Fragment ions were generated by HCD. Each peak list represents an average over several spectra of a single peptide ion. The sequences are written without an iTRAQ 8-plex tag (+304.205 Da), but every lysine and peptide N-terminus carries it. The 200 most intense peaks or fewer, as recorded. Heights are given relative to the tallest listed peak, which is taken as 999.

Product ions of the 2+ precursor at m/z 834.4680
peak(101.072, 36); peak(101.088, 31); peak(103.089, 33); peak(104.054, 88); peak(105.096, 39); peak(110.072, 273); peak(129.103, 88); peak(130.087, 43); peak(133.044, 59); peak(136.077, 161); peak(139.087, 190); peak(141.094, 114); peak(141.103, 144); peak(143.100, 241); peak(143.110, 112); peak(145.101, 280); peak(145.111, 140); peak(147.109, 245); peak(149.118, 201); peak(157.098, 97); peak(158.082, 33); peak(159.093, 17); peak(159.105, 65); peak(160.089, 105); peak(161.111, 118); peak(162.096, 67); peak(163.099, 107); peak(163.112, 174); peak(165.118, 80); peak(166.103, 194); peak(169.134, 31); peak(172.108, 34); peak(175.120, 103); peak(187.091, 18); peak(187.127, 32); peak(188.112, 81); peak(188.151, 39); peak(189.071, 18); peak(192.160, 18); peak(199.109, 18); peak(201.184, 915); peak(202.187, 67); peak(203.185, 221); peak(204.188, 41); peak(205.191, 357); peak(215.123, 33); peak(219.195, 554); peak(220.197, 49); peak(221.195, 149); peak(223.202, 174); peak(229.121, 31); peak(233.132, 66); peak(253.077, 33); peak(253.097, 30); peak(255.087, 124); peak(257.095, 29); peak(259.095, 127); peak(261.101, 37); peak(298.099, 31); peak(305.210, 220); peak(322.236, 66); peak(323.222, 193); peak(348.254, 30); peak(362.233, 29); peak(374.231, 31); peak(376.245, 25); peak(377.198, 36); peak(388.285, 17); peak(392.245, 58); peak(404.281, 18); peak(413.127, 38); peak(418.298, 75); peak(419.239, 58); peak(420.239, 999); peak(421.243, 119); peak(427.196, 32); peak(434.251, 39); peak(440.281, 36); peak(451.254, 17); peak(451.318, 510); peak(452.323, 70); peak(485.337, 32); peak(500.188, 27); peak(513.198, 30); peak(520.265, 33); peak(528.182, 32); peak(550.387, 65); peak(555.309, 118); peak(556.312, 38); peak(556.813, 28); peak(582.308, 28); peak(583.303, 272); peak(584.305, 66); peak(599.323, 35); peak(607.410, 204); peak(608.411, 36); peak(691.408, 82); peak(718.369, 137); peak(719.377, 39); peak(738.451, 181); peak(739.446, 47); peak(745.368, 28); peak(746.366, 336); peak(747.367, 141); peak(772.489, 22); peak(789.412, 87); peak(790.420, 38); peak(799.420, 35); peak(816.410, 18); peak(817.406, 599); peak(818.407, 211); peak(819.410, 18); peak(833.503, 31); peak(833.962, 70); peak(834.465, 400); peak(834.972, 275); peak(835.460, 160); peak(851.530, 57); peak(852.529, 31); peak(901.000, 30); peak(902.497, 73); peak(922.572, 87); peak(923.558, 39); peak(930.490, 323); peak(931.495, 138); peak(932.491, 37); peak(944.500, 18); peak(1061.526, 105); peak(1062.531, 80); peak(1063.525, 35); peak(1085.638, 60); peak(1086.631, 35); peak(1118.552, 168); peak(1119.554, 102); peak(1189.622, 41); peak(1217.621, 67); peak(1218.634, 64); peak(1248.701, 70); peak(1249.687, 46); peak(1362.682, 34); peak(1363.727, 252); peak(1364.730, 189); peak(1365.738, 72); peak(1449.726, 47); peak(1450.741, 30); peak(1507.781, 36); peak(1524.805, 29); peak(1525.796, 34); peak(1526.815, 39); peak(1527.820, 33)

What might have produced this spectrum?
DYYAIMGVK
Est. probability: 99%

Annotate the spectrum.
104.054: immonium M
136.077: immonium Y
305.210: cleaved tag
392.245: a1
420.239: b1
421.243: b1 13C
451.318: y1
452.323: y1 13C
550.387: y2
555.309: a2
556.312: a2 13C
583.303: b2
584.305: b2 13C
607.410: y3
608.411: y3 13C
718.369: a3
719.377: a3 13C
738.451: y4
739.446: y4 13C
746.366: b3
747.367: b3 13C
789.412: a4
790.420: a4 13C
817.406: b4
818.407: b4 13C
819.410: b4 13C2
834.465: parent(2+)
834.972: parent(2+) 13C
835.460: parent(2+) 13C2
851.530: y5
852.529: y5 13C
902.497: a5
922.572: y6
930.490: b5
931.495: b5 13C
932.491: b5 13C2
1061.526: b6
1062.531: b6 13C
1063.525: b6 13C2
1085.638: y7
1086.631: y7 13C
1118.552: b7
1119.554: b7 13C
1189.622: a8
1217.621: b8
1218.634: b8 13C
1248.701: y8
1249.687: y8 13C

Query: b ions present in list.
b1, b2, b3, b4, b5, b6, b7 and b8.